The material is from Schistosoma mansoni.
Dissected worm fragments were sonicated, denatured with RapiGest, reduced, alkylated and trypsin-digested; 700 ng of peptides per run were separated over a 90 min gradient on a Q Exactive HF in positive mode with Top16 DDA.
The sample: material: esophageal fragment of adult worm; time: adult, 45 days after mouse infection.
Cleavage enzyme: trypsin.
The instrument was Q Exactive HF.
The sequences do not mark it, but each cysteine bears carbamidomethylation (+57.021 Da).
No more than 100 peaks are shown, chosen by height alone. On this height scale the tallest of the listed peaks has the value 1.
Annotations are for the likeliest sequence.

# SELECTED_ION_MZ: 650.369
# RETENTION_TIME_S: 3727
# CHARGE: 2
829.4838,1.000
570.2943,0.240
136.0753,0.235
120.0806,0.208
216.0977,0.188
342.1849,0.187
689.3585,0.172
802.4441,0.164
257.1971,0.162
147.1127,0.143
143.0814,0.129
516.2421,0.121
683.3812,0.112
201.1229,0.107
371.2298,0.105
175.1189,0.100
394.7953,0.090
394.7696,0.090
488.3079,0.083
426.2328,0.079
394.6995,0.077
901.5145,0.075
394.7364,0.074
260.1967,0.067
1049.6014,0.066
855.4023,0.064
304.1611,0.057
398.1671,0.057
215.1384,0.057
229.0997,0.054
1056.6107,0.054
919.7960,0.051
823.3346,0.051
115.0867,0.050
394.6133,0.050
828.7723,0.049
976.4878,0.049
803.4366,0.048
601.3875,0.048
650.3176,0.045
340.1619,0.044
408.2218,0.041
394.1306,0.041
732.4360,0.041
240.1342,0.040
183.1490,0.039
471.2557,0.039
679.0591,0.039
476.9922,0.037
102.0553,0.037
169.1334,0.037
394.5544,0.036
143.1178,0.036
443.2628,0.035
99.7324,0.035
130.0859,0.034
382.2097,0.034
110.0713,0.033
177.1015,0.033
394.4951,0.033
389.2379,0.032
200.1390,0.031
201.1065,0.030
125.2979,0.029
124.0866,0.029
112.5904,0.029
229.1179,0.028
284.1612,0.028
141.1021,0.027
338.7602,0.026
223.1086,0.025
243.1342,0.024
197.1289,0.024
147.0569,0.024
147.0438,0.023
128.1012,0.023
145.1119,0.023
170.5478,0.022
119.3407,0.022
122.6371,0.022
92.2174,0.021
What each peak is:
y1 +K	147.1127
y2 +L	260.1967
y3 +E	389.2379
y4 +V	488.3079
y5 +L	601.3875
y6 +M	732.4360
y7 +P	829.4838
y9 +NL	1056.6107
b2 +AA	143.0814
b5 +TNL	471.2557
y1-NH3	130.0859
y3-H2O	371.2298
b4-H2O	340.1619
a2	115.0867
a5	443.2628
int(LPM)	342.1849
int(TNLP)	426.2328
int(PMLVE)	570.2943
int(PMLVEL)	683.3812
immonium E	102.0553
Candidates:
* AATNLPMLVELK, very strong
Molecular formula: C58H102N14O17S | Monoisotopic mass: 1298.7268 Da | Bond coverage: 9 of 11 | Source protein: U6 snRNA-associated Sm-like protein LSm4 (LSM4, G4VPB2) | Taxon: Schistosoma mansoni | Stretches of unproven order: N4-L5